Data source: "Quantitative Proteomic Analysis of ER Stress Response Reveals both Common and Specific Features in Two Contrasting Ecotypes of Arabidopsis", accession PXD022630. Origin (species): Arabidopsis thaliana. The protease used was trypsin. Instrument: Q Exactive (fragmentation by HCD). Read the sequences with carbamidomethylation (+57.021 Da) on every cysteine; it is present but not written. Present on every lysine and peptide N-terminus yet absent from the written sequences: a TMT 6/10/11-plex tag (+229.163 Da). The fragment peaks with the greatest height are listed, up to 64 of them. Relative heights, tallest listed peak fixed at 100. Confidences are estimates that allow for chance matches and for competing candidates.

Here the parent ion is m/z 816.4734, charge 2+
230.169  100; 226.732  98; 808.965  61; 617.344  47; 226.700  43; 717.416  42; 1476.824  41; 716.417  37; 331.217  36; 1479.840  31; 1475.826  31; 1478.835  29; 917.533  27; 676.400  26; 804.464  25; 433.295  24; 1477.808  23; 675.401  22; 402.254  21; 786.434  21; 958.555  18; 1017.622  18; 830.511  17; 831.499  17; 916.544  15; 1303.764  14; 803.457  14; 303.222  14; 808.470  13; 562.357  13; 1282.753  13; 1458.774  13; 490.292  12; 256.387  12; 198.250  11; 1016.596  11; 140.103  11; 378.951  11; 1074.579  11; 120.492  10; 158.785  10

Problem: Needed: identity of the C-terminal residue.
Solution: Residue: lysine (K).

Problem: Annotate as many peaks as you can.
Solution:
* 433.295 = y2+
* 675.401 = y4+
* 803.457 = y5+
* 916.544 = y6+
* 331.217 = b1+
* 402.254 = b2+
* 617.344 = b4+
* 716.417 = b5+
* 786.434 = y5-NH3+
* 303.222 = a1+
* 230.169 = cleaved tag

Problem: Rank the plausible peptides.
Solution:
- TASQVIQNQGK (99%)

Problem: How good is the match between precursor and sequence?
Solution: Referenced to the computed m/z of 816.4777, the error is -5.2 ppm.

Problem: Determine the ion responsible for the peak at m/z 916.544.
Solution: m/z 916.544 = y6+; the last 6 residues (IQNQGK), charge 1+.

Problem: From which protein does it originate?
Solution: Ribulose bisphosphate carboxylase/oxygenase activase, chloroplastic (At1g73110, A0A5S9WTY3), residues 218 to 228; the same sequence is also encoded elsewhere (other genes: 2).

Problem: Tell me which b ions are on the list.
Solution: b1, b2, b4 and b5.